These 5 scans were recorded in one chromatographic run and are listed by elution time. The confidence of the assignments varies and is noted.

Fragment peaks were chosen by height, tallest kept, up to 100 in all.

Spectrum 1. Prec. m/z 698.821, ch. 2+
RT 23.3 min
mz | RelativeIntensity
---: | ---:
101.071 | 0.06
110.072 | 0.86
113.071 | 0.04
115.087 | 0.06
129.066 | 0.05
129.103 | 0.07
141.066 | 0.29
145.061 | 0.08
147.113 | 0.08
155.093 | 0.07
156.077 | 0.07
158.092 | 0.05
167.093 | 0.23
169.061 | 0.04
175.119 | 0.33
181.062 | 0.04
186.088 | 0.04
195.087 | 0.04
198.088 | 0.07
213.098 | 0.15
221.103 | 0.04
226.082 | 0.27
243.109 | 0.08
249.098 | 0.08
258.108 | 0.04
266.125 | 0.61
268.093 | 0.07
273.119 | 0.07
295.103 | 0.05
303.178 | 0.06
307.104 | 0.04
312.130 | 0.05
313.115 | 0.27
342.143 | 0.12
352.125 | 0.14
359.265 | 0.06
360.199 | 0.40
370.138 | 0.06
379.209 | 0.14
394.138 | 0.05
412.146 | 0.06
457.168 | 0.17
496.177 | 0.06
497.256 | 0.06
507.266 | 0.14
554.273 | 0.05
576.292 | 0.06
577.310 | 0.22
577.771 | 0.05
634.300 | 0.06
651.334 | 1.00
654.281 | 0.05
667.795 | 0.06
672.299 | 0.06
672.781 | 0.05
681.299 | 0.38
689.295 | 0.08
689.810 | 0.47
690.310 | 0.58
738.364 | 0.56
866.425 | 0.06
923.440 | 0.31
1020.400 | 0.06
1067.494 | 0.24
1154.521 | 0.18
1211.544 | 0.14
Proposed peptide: none found
Precursor neutral mass: 1395.627 Da

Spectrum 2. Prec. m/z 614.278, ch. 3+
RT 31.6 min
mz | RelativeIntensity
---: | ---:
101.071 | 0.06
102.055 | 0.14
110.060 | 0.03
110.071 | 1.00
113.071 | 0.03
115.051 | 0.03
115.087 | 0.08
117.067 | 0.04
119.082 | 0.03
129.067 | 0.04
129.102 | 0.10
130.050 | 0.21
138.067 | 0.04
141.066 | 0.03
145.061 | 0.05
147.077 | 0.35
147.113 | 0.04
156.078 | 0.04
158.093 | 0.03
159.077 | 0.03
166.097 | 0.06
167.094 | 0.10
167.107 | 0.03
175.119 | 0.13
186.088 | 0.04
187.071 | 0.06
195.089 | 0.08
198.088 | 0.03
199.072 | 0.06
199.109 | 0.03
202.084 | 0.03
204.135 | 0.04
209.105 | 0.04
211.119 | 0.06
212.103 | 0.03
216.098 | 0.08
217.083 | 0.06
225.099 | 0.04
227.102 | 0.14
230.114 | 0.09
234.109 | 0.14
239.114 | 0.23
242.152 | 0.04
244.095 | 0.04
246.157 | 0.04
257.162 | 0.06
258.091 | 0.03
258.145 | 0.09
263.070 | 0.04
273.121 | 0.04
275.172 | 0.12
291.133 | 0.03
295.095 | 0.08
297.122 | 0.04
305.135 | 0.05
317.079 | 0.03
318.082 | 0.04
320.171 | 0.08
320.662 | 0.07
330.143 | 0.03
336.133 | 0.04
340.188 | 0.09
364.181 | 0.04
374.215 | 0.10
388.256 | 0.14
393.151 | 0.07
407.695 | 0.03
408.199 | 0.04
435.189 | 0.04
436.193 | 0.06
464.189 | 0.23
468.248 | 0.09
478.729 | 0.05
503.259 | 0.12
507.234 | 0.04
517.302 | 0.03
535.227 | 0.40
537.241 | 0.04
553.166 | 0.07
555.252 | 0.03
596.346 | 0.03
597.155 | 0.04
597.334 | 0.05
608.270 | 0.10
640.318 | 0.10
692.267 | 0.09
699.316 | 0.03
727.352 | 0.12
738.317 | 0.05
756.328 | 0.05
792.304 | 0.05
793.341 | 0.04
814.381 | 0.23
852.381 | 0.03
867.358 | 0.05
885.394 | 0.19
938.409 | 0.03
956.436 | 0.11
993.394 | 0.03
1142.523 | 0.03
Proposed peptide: HTQTSSGGQ[Deamidated]AASSHEQAR, probability 0.99
Matched intensity: 39% | Organism: Homo sapiens | Precursor neutral mass: 1839.812 Da | Order not fixed by the main ion series: Q3-S5, S6-G7
Assignments: 110.071 is imm H | 239.114 is b2 | 814.381 is y7 | 102.055 is imm E | 175.119 is y1 | 503.259 is y4 | 727.352 is y6 | 640.318 is y5 | 374.215 is y3 | 608.270 is prec-18^3 | 230.114 is internal-AAS | 320.662 is y5^2 | 101.071 is imm Q | 211.119 is a2 | 867.358 is b9-18 | 478.729 is y9^2 | 756.328 is b8 | 738.317 is b8-18 | 793.341 is y16-17^2 | 537.241 is b5-18 | 244.095 is internal-GGQ[Deamidated] | 246.157 is y2 | 364.181 is y6^2 | 212.103 is internal-AAS-18 | 852.381 is y17^2 | 202.084 is internal-SGG | 555.252 is b5 | 407.695 is y7^2 | 158.093 is y1-17 | 1142.523 is y11

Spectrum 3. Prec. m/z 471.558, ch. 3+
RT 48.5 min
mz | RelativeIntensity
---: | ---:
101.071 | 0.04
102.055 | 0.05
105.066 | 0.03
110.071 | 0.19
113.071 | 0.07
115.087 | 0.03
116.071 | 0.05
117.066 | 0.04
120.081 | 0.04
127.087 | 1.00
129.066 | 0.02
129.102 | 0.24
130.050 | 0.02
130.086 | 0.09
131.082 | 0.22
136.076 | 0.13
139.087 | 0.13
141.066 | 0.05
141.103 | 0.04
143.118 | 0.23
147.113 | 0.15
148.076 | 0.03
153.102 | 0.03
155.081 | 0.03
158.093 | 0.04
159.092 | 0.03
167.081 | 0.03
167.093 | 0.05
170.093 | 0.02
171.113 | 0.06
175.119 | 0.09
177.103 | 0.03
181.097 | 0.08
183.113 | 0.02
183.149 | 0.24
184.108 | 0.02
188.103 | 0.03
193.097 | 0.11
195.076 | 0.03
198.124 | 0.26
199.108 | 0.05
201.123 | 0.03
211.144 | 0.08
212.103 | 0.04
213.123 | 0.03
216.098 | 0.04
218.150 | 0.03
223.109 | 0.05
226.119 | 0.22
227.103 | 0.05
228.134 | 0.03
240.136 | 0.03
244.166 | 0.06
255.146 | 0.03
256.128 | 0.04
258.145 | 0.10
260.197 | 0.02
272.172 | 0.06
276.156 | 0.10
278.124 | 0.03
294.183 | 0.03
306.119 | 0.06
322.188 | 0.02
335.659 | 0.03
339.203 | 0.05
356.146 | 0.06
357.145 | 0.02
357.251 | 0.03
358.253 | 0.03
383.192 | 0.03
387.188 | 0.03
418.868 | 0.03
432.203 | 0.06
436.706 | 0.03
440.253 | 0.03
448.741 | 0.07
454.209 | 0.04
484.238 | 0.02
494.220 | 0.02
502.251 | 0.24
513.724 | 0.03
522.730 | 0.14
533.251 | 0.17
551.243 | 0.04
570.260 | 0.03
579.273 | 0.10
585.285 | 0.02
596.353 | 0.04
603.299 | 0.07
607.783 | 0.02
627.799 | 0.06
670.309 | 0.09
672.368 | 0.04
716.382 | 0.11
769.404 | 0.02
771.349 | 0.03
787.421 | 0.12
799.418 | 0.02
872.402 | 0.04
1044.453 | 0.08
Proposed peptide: [Carbamidomethyl]-TPLGDTTHTC[Carbamidomethyl]PR, probability 0.70
Precursor neutral mass: 1411.652 Da
Assignments: 131.082 is a1 | 110.071 is imm H | 533.251 is y4 | 522.730 is y9^2 | 579.273 is y10^2 | 670.309 is y5 | 175.119 is y1 | 1044.453 is y9 | 432.203 is y3 | 272.172 is y2 | 627.799 is y11^2 | 158.093 is y1-17 | 872.402 is y7 | 256.128 is b2 | 383.192 is internal-PLGD | 335.659 is y5^2 | 418.868 is y11^3 | 255.146 is y2-17 | 228.134 is a2 | 513.724 is y9-18^2 | 436.706 is y7^2 | 387.188 is internal-LGDT | 494.220 is y8^2 | 484.238 is internal-PLGDT | 585.285 is internal-PLGDTT

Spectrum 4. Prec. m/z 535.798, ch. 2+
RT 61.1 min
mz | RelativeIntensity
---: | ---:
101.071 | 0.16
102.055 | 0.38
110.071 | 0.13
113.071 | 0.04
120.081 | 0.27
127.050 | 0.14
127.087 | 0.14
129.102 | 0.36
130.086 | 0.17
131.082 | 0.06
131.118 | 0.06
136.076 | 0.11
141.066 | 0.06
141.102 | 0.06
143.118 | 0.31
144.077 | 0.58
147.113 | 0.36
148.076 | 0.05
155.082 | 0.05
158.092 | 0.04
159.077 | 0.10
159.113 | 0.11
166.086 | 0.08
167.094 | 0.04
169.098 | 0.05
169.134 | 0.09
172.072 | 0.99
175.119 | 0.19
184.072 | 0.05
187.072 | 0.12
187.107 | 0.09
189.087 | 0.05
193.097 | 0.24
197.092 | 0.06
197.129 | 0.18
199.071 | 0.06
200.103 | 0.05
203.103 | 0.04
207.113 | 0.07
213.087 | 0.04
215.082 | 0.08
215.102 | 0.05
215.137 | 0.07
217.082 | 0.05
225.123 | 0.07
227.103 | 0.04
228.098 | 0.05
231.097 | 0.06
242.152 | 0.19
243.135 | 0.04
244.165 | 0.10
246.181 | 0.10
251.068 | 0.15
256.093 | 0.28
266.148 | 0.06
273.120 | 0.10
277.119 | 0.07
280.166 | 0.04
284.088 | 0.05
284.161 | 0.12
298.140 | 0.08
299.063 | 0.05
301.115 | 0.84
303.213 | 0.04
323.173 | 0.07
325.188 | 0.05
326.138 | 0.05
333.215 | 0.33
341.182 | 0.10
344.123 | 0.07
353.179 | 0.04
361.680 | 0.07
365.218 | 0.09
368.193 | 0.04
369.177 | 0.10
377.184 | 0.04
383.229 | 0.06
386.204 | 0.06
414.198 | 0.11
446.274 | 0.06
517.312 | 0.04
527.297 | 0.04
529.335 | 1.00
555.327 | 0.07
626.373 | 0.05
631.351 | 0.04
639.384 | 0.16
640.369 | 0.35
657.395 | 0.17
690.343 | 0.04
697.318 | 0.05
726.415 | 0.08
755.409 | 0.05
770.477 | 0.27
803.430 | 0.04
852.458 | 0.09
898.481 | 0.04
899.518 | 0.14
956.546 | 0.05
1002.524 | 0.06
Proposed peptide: [Carbamidomethyl]-GGEIQPVSVK, probability 0.85
Matched intensity: 61% | Organism: Homo sapiens | Precursor neutral mass: 1069.581 Da | Order not fixed by the main ion series: P6-V7
Assignments: 529.335 is y5 | 172.072 is b2 | 301.115 is b3 | 144.077 is a2 | 102.055 is imm E | 147.113 is y1 | 129.102 is y1-18 | 640.369 is y6-17 | 333.215 is y3 | 770.477 is y7 | 242.152 is internal-IQ | 197.129 is internal-PV | 657.395 is y6 | 130.086 is y1-17 | 101.071 is imm Q | 639.384 is y6-18 | 899.518 is y8 | 187.072 is internal-GE | 284.161 is internal-PVS | 414.198 is b4 | 159.113 is internal-VS-28 | 159.077 is internal-GE-28 | 273.120 is a3 | 246.181 is y2 | 187.107 is internal-VS | 169.134 is internal-PV-28 | 225.123 is internal-EI-18 | 215.137 is internal-EI-28 | 383.229 is internal-PVSV | 266.148 is internal-PVS-18 | 386.204 is a4 | 169.098 is internal-VS-18 | 956.546 is y9 | 325.188 is internal-QPV | 243.135 is internal-EI

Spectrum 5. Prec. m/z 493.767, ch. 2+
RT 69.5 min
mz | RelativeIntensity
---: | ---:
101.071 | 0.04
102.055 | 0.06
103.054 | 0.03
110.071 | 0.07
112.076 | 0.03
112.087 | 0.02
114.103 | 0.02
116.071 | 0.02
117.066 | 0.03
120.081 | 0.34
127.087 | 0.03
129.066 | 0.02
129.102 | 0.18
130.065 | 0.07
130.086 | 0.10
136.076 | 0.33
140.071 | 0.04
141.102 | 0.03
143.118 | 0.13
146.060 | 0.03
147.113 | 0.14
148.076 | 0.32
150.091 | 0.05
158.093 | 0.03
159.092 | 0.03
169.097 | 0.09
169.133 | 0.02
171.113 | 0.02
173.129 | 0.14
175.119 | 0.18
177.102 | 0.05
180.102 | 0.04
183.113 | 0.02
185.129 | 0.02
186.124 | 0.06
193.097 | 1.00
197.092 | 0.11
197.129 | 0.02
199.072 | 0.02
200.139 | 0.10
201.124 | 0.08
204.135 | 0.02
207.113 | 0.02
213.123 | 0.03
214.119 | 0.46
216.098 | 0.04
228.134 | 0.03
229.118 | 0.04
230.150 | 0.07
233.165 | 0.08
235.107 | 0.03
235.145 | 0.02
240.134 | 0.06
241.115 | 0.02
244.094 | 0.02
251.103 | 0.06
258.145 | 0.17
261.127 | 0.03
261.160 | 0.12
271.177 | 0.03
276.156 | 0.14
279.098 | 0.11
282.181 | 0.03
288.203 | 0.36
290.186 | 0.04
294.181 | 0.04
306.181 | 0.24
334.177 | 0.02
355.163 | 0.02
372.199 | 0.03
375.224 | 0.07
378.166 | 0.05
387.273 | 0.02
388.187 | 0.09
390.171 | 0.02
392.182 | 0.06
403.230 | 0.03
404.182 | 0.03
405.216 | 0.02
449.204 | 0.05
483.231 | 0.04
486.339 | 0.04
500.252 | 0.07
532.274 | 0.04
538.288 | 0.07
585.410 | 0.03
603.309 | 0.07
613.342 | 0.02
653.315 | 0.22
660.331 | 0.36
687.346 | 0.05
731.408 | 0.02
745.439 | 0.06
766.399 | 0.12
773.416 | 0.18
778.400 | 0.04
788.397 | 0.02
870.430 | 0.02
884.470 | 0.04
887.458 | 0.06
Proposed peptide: VNIGAEDLR, probability 0.99
Matched intensity: 24% | Organism: Homo sapiens | Precursor neutral mass: 985.519 Da | Order not fixed by the main ion series: none
Assignments: 214.119 is b2 | 288.203 is y2 | 660.331 is y6 | 175.119 is y1 | 773.416 is y7 | 197.092 is b2-17 | 603.309 is y5 | 186.124 is a2 | 102.055 is imm E | 887.458 is y8 | 532.274 is y4 | 403.230 is y3 | 271.177 is y2-17 | 158.093 is y1-17 | 112.087 is imm R-17 | 870.430 is y8-17

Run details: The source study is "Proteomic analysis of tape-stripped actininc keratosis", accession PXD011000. Source organism: Homo sapiens. Tape-stripped stratum corneum; RapiGest extraction with sonication and heating, TCEP reduction, iodoacetamide alkylation, trypsin digestion, Oasis HLB desalting; label-free LC-MS/MS on Q Exactive. Recorded for this sample: material: skin stratum corneum (tape strip); clinical group: actinic keratosis lesion. Protein cleavage by trypsin. Peptides were fragmented with HCD and the spectra were recorded on Q Exactive.